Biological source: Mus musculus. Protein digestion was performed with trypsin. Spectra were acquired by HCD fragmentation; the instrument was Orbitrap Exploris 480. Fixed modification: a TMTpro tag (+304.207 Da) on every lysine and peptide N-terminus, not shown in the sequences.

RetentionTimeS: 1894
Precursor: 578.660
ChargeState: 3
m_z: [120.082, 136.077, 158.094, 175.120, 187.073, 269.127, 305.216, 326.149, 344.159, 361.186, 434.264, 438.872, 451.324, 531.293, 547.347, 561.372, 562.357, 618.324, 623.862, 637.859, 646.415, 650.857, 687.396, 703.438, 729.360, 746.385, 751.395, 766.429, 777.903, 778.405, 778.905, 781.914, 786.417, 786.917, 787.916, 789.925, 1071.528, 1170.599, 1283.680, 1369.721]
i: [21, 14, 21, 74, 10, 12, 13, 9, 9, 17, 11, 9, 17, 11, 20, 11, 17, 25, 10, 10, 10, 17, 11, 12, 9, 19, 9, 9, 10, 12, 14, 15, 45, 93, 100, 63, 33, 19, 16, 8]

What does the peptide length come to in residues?
It has 13 residues.

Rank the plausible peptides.
ELVGERQSAVGER (very high, 99%)

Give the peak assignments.
158.09 = y1-17, 175.12 = y1, 305.22 = cleaved tag, 344.16 = y3-17, 361.19 = y3, 434.26 = b1, 531.29 = y5, 547.35 = b2, 618.32 = y6, 637.86 = b9^2, 646.42 = b3, 650.86 = y12^2, 687.40 = b10^2, 703.44 = b4, 729.36 = y7-17, 746.39 = y7, 1071.53 = y10-17, 1170.60 = y11-17, 1283.68 = y12-17

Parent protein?
Spectrin beta chain (Sptbn4, Q8VIE5), residues 1480 to 1492.

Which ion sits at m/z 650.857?
What appears at m/z 650.857 is y12^2, namely the last 12 residues (LVGERQSAVGER), charge 2+.